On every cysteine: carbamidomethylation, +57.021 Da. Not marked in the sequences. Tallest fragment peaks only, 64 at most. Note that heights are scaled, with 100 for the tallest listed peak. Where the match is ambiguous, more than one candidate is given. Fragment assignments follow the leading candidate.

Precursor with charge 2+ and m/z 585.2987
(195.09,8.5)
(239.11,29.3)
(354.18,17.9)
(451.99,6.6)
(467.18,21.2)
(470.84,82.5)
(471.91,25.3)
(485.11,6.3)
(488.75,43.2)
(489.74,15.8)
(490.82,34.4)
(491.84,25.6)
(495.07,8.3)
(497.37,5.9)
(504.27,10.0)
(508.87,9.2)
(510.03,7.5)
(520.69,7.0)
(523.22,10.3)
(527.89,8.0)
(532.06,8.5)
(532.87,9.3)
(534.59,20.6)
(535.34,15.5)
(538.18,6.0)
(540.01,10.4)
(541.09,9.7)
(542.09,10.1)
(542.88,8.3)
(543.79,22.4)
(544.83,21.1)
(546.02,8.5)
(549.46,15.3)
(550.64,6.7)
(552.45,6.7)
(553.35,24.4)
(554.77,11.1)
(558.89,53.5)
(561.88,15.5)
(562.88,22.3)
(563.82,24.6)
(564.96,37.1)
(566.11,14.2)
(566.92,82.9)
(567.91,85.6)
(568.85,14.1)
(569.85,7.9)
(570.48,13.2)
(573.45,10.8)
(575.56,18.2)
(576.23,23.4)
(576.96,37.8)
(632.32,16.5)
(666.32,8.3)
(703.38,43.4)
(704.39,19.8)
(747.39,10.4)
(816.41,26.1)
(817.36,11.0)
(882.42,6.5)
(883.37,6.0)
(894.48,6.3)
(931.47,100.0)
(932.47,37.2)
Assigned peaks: y4 at 504.27; y5 at 632.32; y6 at 703.38; y7 at 816.41; y8 at 931.47; b2 at 239.11; b3 at 354.18; b4 at 467.18; b5 at 538.18; b6 at 666.32; b8 at 882.42; precursor-H2O++ at 576.23; y6 isotope at 704.39; y7 isotope at 817.36; y8 isotope at 932.47
Peptide: THDIAQSEIR
Reliability: very strong
Other candidates: none
PTMs: none
Formula: C48H80N16O18
Calculated monoisotopic mass: 1168.5836 Da
Cleavages seen: 6 of 9
Protein match: HECT-type E3 ubiquitin transferase (Herc1, E9PZP8)
Position in protein: 2493-2502
Taxon: Mus musculus

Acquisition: Sample species: Mus musculus. Conditions of this sample: strain: Neuro2a; material: cells; treatment: biotin; extract: streptavidin pull-down, SDS-PAGE gel slice, in-gel trypsin digest; method: nanoLC C18, LTQ-Orbitrap Velos Pro, data-dependent CID. Enzymatic digestion was performed using trypsin. Expect fragment mass errors of up to 0.5 m/z.